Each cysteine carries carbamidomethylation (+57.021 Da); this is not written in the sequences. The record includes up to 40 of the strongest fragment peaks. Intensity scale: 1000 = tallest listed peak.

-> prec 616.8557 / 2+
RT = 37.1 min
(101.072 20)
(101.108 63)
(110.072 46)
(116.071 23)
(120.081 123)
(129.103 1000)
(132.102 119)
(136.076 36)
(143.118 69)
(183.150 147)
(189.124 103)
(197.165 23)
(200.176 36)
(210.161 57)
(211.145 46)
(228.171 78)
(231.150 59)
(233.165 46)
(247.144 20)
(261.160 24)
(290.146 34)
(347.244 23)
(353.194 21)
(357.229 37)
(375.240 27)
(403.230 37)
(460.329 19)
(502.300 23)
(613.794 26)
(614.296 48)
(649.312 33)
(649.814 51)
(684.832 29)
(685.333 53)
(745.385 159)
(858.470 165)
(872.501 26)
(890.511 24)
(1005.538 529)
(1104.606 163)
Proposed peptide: KVFLENVIRD (high)
Mods: none; Chemical formula: C56H93N15O16; Calculated monoisotopic mass: 1231.6925 Da; Intensity explained: 46%; Backbone bonds with an ion: 7 of 9; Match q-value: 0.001; Neutral mass: 1231.697 Da; Specificity: one end was not made by the enzyme
Peak identities:
ion	m/z
y2	290.146
y3	403.230
y4	502.300
y6	745.385
y7	858.470
y8	1005.538
y9	1104.606
b2	228.171
b3	375.240
b2-H2O	210.161
b2-NH3	211.145
b3-H2O	357.229
a1	101.108
a2	200.176
a3	347.244
FL-CO internal	233.165
VF internal	247.144
FL internal	261.160
imm F	120.081

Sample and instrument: Origin (species): Macrostomum lignano. Recorded for this sample: strain: DV1; material: tail tissue; extract: deglycosylated. The peptides result from digestion with Lys-N. How were the spectra acquired? On Q Exactive, using HCD.